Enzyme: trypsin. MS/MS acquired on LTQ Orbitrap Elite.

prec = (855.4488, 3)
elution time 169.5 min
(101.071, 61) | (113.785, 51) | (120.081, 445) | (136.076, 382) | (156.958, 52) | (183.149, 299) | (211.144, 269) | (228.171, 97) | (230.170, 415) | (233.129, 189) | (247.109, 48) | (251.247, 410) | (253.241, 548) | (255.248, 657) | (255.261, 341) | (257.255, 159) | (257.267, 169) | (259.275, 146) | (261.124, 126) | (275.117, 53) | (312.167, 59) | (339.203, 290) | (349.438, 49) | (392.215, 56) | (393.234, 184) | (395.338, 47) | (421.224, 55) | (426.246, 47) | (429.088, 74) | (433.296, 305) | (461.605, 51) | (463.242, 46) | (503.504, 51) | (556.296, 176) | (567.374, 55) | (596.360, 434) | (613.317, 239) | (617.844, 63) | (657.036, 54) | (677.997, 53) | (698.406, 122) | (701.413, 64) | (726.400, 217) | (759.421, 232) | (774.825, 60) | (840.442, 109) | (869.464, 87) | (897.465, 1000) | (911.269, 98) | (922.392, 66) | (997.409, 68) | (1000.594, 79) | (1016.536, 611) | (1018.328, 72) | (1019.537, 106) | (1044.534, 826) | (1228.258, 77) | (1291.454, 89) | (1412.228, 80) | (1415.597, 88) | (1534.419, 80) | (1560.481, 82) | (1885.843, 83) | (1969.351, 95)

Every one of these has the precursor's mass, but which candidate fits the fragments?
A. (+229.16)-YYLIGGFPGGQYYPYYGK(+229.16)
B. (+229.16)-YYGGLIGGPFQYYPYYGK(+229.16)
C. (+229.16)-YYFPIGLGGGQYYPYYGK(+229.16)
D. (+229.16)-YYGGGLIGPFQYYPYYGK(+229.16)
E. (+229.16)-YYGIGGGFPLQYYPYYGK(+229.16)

Answer: E ((+229.16)-YYGIGGGFPLQYYPYYGK(+229.16)). Matched b and y fragment ions: 6 for A, 7 for B, 6 for C, 8 for D and 11 for E.

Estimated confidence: high
Ions assigned: b7 at 897.465; b8 at 1044.534; a8 at 1016.536; F immonium at 120.081; y3 at 596.360; intact tag at 230.170; Y immonium at 136.076; y2 at 433.296; internal PLQ at 339.203; b3 at 613.317; y4 at 759.421; b4 at 726.400; b1 at 393.234; b2 at 556.296; a4 at 698.406; b6 at 840.442; y6 at 1019.537; a7 at 869.464; Q immonium at 101.071